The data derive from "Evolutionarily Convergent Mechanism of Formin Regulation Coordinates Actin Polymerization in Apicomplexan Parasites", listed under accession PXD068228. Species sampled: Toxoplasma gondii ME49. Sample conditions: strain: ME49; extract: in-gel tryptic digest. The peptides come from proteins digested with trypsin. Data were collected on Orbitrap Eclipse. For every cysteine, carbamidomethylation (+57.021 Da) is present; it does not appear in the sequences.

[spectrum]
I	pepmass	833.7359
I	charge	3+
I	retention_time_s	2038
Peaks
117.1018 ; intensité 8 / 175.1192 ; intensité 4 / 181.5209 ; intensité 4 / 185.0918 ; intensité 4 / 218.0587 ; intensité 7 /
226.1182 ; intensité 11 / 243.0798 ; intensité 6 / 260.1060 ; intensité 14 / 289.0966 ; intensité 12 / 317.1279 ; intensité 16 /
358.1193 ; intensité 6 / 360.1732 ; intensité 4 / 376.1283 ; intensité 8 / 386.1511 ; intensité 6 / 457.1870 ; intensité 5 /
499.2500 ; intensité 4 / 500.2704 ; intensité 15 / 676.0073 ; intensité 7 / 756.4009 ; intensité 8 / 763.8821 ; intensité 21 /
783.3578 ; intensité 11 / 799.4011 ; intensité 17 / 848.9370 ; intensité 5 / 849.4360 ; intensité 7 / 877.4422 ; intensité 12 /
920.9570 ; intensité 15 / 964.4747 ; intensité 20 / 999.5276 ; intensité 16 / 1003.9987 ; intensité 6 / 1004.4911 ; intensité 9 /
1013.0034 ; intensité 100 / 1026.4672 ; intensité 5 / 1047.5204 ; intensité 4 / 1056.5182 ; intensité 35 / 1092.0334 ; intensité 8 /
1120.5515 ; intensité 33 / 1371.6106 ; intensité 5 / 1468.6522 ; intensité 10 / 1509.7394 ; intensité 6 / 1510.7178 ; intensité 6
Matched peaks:
175.1192,y1+
185.0918,internal SP
218.0587,internal CG
260.1060,b2+
289.0966,internal CGA
317.1279,b3+
376.1283,internal CGAS
457.1870,b5-H2O+
499.2500,internal PSSGVA
500.2704,y9++
756.4009,y7+
763.8821,y14++
799.4011,y15++
848.9370,y16++
849.4360,y16++ isotope
877.4422,y17++
920.9570,y18++
964.4747,y19++
999.5276,y9+
1003.9987,y20-H2O++
1004.4911,y20-NH3++
1013.0034,y20++
1026.4672,b21-H2O++
1047.5204,y21-H2O++
1056.5182,y21++
1092.0334,y22++
1120.5515,y23++
1509.7394,y14-NH3+
Assignment: VCGASPSSGVAPVSEDSRPTQAPSR [near certain]
PTMs: only the fixed ones | Elemental formula: C101H167N33O39S | Theoretical neutral mass: 2498.1820 Da | Mass error: +1.6 ppm | Explained intensity: 83% | Backbone bonds with an ion: 13 of 24 | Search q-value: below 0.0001 | Source protein: RNA recognition motif-containing protein (TGME49_254210, S8FAB3) | Residues: 356-380 | Organism: Toxoplasma gondii | Observed mass: 2498.186 Da | Order not shown by the fragments: V1-C2, P12-D16, S17-R18, P19-S24